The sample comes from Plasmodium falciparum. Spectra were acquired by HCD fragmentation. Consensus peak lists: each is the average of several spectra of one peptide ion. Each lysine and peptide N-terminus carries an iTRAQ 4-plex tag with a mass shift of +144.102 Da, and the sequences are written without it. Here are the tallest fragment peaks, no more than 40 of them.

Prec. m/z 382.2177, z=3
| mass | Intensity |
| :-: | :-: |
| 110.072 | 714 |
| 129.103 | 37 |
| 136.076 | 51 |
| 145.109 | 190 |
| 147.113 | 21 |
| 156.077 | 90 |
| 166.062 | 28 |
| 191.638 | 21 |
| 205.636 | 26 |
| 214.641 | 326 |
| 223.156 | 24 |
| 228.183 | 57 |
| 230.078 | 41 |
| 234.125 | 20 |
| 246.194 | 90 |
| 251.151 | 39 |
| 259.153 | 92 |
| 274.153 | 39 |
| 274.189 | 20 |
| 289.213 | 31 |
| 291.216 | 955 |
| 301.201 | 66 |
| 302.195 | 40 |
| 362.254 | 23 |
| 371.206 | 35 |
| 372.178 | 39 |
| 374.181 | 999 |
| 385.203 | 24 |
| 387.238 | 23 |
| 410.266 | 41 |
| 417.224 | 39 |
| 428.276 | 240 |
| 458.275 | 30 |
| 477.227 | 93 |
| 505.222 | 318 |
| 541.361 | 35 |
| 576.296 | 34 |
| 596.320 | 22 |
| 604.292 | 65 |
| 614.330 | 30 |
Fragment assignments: 110.072: immonium H, 145.109: tag ion, 214.641: y2++, 223.156: internal-LH-CO, 251.151: internal-LH, 259.153: b1, 274.189: y1-NH3, 291.216: y1, 374.181: b2, 410.266: y2-H2O, 428.276: y2, 477.227: a3, 505.222: b3, 541.361: y3, 576.296: a4, 604.292: b4
Sequences that fit:
1. NDMVLHK - confident, 99%
Modifications: only the fixed ones
Share of listed intensity explained: 82%
Bond coverage: 6 of 6
Stretches of unproven order: none